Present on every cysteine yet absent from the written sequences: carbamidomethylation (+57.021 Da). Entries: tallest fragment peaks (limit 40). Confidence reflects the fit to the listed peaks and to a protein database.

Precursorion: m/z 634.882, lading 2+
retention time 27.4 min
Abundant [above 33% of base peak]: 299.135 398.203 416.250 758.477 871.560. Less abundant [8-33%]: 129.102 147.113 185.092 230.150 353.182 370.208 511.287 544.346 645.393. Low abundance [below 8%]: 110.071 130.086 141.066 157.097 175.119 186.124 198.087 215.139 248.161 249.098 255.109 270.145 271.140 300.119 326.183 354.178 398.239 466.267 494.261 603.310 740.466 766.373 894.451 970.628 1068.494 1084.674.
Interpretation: [+26.0157]-TGNVLITKPATK (prob. 0.90)
Calculated monoisotopic mass: 1267.7500 Da
Residues the ladder does not order: T1-G2, P9-A10
Interpreted peaks:
| m/z | ion |
|---|---|
| 129.10 | y1-H2O |
| 130.09 | y1-NH3 |
| 147.11 | y1 |
| 157.10 | a2 |
| 185.09 | b2 |
| 215.14 | int(IT) |
| 230.15 | y2-H2O |
| 248.16 | y2 |
| 270.15 | int(PAT) |
| 271.14 | a3 |
| 299.14 | b3 |
| 370.21 | a4 |
| 398.20 | b4 |
| 398.24 | y4-H2O |
| 416.25 | y4 |
| 494.26 | b5-NH3 |
| 511.29 | b5 |
| 544.35 | y5 |
| 645.39 | y6 |
| 740.47 | y7-H2O |
| 758.48 | y7 |
| 871.56 | y8 |
| 970.63 | y9 |
| 1084.67 | y10 |

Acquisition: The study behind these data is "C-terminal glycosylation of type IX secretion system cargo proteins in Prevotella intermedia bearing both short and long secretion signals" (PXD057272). Sample from Prevotella intermedia ATCC 25611 = DSM 20706. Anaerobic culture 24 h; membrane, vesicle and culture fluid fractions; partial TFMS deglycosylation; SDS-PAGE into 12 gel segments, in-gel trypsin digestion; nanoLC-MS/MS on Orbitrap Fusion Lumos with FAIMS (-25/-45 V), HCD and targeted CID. Protein cleavage by trypsin. Spectra from Orbitrap Fusion Lumos.